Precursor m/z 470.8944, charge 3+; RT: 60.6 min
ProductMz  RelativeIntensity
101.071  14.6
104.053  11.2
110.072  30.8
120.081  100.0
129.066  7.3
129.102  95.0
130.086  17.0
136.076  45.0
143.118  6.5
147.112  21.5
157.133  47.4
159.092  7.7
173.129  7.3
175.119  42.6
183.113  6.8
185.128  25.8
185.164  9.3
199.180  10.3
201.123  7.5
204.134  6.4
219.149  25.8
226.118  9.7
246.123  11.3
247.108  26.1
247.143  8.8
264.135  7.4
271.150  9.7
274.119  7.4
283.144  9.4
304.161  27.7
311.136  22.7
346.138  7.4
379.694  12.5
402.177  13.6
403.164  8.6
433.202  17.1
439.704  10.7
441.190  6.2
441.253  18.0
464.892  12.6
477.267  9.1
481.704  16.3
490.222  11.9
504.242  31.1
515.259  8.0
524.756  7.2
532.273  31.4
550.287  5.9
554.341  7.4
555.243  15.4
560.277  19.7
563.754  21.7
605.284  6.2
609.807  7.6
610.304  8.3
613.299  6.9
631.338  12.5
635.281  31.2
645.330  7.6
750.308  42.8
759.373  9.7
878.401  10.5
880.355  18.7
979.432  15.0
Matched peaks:
175.119 → y1 +R
304.161 → y2 +E
433.202 → y3 +E
504.242 → y4 +A
635.281 → y5 +M
750.308 → y6 +D
878.401 → y7 +K
439.704 → y7^2
524.756 → y9^2 +GL
560.277 → y10^2 +A
274.119 → b2-H2O
346.138 → b3-NH3
402.177 → b4-H2O
403.164 → b4-NH3
515.259 → b5-H2O
759.373 → b7-NH3
379.694 → b7-H2O^2
101.071 → a1
264.135 → a2
464.892 → p-H2O^3
104.053 → Imm-M
136.076 → Imm-Y
Proposed peptides:
1. QYAGLKDMAEER, probability 99%
Calculated monoisotopic mass: 1409.6609 Da
Mass error: +0.3 ppm
Matched intensity: 35%
Bonds covered: 9 of 11
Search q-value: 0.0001
Protein match: Spectrin beta chain, erythrocytic (Sptb, P15508)
Position in protein: 1663-1674
Order not fixed by the main ion series: Q1-Y2, G4-L5

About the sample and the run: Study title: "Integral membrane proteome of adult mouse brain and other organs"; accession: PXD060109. Taxonomy: Mus musculus. Sample details: genotype: wild type; material: spleen; extract: integral membrane fraction (carbonate-extracted); time: adult. Protease for the digest: trypsin.